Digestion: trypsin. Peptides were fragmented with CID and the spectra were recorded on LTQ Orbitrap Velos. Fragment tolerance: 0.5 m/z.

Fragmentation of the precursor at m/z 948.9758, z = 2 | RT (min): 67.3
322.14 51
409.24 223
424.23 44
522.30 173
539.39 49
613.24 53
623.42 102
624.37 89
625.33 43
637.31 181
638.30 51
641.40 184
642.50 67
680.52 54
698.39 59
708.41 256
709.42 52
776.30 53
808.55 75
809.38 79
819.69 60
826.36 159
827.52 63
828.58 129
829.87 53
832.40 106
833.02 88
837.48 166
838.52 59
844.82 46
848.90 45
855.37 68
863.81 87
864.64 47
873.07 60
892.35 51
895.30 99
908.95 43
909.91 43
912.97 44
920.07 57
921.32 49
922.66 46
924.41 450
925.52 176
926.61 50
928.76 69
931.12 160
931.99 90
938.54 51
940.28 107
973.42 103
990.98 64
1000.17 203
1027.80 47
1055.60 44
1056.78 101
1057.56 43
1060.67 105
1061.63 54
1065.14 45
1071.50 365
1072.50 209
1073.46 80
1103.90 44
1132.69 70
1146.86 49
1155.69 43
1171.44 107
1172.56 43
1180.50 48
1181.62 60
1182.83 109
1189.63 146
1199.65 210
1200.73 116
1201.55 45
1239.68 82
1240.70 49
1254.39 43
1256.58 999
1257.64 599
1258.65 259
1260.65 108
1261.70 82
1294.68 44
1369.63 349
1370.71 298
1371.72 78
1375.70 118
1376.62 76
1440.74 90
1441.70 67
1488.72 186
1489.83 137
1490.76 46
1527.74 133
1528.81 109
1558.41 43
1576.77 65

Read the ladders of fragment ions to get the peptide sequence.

With a charge of 2+, the precursor at m/z 948.9758 amounts to 1895.937 Da as a neutral molecule.

The y series is read from the C-terminus and starts from water plus a proton (19.018):
y2 322.14: +303.12 = a gap that may be F + R, or M(+15.99) + R (this step gives no order)
y3 409.24: +87.10 = S
y4 522.30: +113.06 = L/I
y5 637.31: +115.01 = D
y6 708.41: +71.10 = A
y7 837.48: +129.07 = E
y8 924.41: +86.93 = S
y9 1071.50: +147.09 = F
y10 1199.65: +128.15 = K/Q
y11 1256.58: +56.93 = G
y12 1369.63: +113.05 = L/I
y13 1440.74: +71.11 = A
y14 1527.74: +87.00 = S
Beyond the last y ion, up to the whole peptide (MH+): 369.20 = residues left unassigned

b ions in order from the N-terminus, measured from a proton (1.007):
b ion 641.40: +640.39 = residues left unassigned
b ion 698.39: +56.99 = G
b ion 826.36: +127.97 = K/Q
b ion 973.42: +147.06 = F
b ion 1060.67: +87.25 = S
b ion 1189.63: +128.96 = E
b ion 1260.65: +71.02 = A
b ion 1375.70: +115.05 = D
b ion 1488.72: +113.02 = L/I
Whole peptide (MH+, less water) minus the last b ion: 390.21 = residues left unassigned

The steps fix {369.20}SALG(K/Q)FSEADLS{303.12}, where a mass stands for residues that they leave open. Each L may be isoleucine.

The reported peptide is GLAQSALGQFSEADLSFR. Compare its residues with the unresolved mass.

GLAQ accounts for the 369.20 gap (calc. 369.201).
FR accounts for the 303.12 gap (calc. 303.170).
Calculated mass 1895.938 Da; observed 1895.937 Da.

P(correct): 99%
Annotated peaks: y2 = 322.14, y3 = 409.24, y4 = 522.30, b7-H2O = 623.42, y5 = 637.31, y5 isotope = 638.30, b7 = 641.40, b7 isotope = 642.50, b8-H2O = 680.52, b8 = 698.39, y6 = 708.41, y6 isotope = 709.42, b9-H2O = 808.55, b9-NH3 = 809.38, b9 = 826.36, b9 isotope = 827.52, y15++ = 828.58, y7 = 837.48, y7 isotope = 838.52, y8 = 924.41, y8 isotope = 925.52, prec-H2O++ = 940.28, b10 = 973.42, b11 = 1060.67, b11 isotope = 1061.63, y9 = 1071.50, y9 isotope = 1072.50, y10-H2O = 1181.62, b12 = 1189.63, y10 = 1199.65, y10 isotope = 1200.73, y11 = 1256.58, y11 isotope = 1257.64, b13 = 1260.65, b13 isotope = 1261.70, y12 = 1369.63, y12 isotope = 1370.71, b14 = 1375.70, b14 isotope = 1376.62, y13 = 1440.74, y13 isotope = 1441.70, b15 = 1488.72, b15 isotope = 1489.83, y14 = 1527.74, y14 isotope = 1528.81